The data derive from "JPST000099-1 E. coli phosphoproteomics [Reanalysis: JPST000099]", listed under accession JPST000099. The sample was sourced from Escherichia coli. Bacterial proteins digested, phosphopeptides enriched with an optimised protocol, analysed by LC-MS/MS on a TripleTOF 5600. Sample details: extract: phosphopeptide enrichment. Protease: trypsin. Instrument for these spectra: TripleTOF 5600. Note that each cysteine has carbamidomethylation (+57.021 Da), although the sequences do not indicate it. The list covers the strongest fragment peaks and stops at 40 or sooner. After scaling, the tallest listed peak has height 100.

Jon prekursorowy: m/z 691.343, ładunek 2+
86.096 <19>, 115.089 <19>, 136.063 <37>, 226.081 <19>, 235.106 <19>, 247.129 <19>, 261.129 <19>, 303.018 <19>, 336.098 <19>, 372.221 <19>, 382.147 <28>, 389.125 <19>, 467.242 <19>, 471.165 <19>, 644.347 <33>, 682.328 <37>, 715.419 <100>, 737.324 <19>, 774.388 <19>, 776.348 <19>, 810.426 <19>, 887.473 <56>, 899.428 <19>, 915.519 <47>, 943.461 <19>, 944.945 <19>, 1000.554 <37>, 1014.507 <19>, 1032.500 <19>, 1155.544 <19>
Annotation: y7 = 715.419, y9 +GD = 887.473, y10 +I = 1000.554, b3 +YAM(ox) = 382.147, internal-M(ox)I = 261.129, imm L/I = 86.096
Best match: YAM(ox)IGDPTGALTR, 90%
Molecular formula: C59H96N16O20S | Intensity explained: 33% | Bond coverage: 3 of 12 | From protein: Alkyl hydroperoxide reductase C (ahpC, P0AE10) | Protein positions: 94-106 | Species: Escherichia coli | Precursor neutral mass: 1380.671 Da